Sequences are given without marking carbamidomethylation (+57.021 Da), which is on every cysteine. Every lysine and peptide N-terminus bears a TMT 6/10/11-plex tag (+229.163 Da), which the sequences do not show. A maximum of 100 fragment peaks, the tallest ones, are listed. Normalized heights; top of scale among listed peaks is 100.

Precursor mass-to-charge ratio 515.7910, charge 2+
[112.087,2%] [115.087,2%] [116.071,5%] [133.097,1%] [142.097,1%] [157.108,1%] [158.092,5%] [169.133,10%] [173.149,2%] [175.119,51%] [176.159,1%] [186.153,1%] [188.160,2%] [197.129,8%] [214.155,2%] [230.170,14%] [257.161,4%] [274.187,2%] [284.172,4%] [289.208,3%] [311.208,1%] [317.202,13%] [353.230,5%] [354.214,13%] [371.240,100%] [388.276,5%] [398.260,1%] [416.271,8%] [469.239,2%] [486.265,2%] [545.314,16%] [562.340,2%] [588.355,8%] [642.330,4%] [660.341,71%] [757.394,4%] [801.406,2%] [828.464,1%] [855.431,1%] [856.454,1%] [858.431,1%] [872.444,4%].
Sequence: SVEDPVR
Match confidence: 99%
Modifications: only the fixed ones | Calculated mass: 1029.5658 Da | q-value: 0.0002 | Cleavage: one end was not made by the enzyme | Order not shown by the fragments: none
Matched peaks:
- y1, 175.119
- y2, 274.187
- y3, 371.240
- y4, 486.265
- b1, 317.202
- b2, 416.271
- b3, 545.314
- b4, 660.341
- b5, 757.394
- b6, 856.454
- y1-H2O, 157.108
- y1-NH3, 158.092
- y2-NH3, 257.161
- y3-H2O, 353.230
- y3-NH3, 354.214
- y4-NH3, 469.239
- b2-H2O, 398.260
- b4-H2O, 642.330
- a1, 289.208
- a2, 388.276
- a6, 828.464
- int PV-CO, 169.133
- int PV, 197.129
- Imm-R-NH3, 112.087
- intact tag, 230.170

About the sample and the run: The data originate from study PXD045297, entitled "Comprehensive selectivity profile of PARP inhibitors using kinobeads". Sampled organism(s): Homo sapiens. Experimental condition: material: lysate mix of HEK293, K-562, HepG2 cells and placenta; method: kinobeads pull-down, TMT labelled. The sample was digested using trypsin.